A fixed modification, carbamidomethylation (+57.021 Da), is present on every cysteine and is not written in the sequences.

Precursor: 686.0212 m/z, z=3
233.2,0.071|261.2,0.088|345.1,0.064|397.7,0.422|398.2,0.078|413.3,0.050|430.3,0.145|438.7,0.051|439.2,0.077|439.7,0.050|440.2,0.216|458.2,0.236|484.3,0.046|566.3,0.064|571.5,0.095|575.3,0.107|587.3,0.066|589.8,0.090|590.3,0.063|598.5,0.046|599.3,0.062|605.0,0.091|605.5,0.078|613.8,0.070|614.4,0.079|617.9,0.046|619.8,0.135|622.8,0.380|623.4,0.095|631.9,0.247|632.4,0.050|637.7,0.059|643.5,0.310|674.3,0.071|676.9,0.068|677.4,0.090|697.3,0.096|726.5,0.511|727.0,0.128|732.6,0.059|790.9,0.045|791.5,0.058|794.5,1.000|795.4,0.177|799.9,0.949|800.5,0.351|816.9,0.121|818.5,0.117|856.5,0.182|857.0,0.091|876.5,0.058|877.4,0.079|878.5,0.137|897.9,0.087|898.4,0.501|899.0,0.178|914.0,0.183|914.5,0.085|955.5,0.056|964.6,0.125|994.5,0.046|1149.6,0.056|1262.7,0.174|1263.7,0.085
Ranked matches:
1. GATDIFGRPFSLPVNAEHK: high
Intensity explained: 65% | Bond coverage: 14 of 18 | Measured neutral mass: 2055.042 Da | Order not shown by the fragments: G1-A2, G7-R8, E17-K19
Assigned peaks:
413.3 → y3
484.3 → y4
598.5 → y5
697.3 → y6
794.5 → y7
397.7 → y7^2
994.5 → y9
571.5 → y10^2
619.8 → y11^2
726.5 → y13^2
799.9 → y14^2
856.5 → y15^2
914.0 → y16^2
964.6 → y17^2
643.5 → y17^3
345.1 → b4
458.2 → b5
605.5 → b6
818.5 → b8
1149.6 → b11
575.3 → b11^2
1262.7 → b12
631.9 → b12^2
440.2 → b5-H2O
587.3 → b6-H2O
622.8 → b12-H2O^2
430.3 → a5
795.4 → y7 13C
1263.7 → b12 13C

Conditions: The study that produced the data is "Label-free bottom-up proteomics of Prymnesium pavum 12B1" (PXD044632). The specimen is from Prymnesium parvum. Sample details: strain: 12B1; material: lyophilized cell pellet; extract: tryptic peptides (urea/SDS lysate). Proteolytic enzyme: trypsin. Fragment spectra were generated by CID and measured on Orbitrap Fusion. Fragment m/z values are accurate only to about 0.5.